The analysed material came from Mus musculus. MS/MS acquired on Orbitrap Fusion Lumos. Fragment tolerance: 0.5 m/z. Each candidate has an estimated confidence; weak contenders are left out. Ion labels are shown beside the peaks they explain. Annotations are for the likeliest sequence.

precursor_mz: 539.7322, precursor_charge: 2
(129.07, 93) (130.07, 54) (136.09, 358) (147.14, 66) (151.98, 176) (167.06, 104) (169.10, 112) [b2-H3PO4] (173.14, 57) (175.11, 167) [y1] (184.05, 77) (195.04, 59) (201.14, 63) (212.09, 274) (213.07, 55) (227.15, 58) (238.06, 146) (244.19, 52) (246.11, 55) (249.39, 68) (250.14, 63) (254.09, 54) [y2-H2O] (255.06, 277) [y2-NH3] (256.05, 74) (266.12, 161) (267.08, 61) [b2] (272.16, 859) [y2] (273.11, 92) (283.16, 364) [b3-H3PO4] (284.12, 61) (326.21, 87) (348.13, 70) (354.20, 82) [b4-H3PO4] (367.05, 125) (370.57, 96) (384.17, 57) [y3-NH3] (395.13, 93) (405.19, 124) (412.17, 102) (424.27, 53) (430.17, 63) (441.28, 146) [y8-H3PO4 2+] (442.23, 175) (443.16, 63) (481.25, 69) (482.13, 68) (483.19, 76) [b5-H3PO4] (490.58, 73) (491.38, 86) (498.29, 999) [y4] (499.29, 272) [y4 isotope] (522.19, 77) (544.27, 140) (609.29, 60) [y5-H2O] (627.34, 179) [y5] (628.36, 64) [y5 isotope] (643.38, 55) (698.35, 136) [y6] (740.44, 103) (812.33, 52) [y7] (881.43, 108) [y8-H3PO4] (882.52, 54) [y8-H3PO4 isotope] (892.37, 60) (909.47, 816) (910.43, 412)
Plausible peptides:
1. VS[Phospho]NAEPEPR	0.99
Chemical formula: C41H68N13O19P | Calculated mass: 1077.4492 Da | From protein: Septin-8 (Septin8, Q8CHH9) | Residues: 9-17